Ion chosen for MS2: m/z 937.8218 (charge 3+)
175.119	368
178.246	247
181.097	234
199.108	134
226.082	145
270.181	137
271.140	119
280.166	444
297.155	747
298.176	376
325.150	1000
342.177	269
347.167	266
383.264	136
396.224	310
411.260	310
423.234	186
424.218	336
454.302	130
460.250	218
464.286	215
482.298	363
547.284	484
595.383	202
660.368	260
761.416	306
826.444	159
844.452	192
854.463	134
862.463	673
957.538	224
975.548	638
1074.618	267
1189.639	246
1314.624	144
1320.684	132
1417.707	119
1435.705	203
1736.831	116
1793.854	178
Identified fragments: 175.12 y(1); 347.17 y(3); 460.25 y(4); 547.28 y(5); 660.37 y(6); 761.42 y(7); 862.46 y(8); 975.55 y(9); 1074.62 y(10); 1189.64 y(11); 1320.68 y(12); 1435.71 y(13); 1736.83 y(16); 1793.85 y(17); 226.08 b(2); 325.15 b(3); 424.22 b(4); 844.45 y(8)-H2O; 957.54 y(9)-H2O; 1417.71 y(13)-H2O; 297.16 a(3); 396.22 a(4); 181.10 internal PT-H2O; 199.11 internal PT; 280.17 internal VPT-H2O; 298.18 internal VPT; 411.26 internal PTVL; 482.30 internal PTVLA; 595.38 internal PTVLAL
Call: (pyro)-QNVVPTVLALGSDVDMDVLTTLSLGDR
Estimated probability: 99%
Elemental formula: C121H203N31O43S; Monoisotopic mass: 2810.4372 Da; Error: +2.3 ppm; Intensity explained: 83%; Protein's organism: Homo sapiens; Observed mass: 2810.444 Da; Stretches of unproven order: Q1-N2, P5-L10, S12-V14, G25-D26

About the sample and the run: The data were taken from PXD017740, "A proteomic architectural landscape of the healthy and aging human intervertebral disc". The sample comes from Homo sapiens. The sample: material: intervertebral disc; extract: 4M guanidine hydrochloride extract, tryptic peptides; fraction: high pH reversed-phase fraction 2. Enzymatic digestion was performed using trypsin. Instrument = Orbitrap Fusion Lumos; fragmentation = HCD.